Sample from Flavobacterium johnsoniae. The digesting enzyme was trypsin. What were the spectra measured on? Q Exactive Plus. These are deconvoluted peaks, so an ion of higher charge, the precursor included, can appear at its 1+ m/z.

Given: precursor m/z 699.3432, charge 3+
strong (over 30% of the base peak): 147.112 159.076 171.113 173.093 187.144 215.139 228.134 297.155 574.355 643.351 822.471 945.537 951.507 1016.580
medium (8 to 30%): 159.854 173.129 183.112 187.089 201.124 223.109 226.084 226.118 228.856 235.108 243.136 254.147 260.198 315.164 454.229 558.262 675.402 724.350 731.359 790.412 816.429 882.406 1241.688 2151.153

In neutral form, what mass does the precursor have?
Subtract 1.00728 from the m/z and multiply the result by 3: 2095.008 Da.

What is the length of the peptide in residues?
The peptide is 19 residues long.

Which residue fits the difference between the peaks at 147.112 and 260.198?
The observed gap, 113.086, agrees with the residue mass of leucine or isoleucine (L/I), 113.084.

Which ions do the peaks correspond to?
y7 822.471 | y1 147.112 | y8 951.507 | b2 228.134 | int(SNL-H2O) 297.155 | y3^2 187.144 | y5 574.355 | y2 260.198 | y6 675.402 | int(SNL) 315.164

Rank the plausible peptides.
#1 LNNTDTGSENVEFTSNLIK, probability 99%

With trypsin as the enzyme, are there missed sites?
None.

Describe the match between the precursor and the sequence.
The computed m/z is 699.3429; the error is therefore +0.4 ppm.

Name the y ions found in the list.
y1, y2, y3, y5, y6, y7 and y8.

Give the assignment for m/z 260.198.
The peak at m/z 260.198 is assigned to y2, which represents the last 2 residues (IK), charge 1+.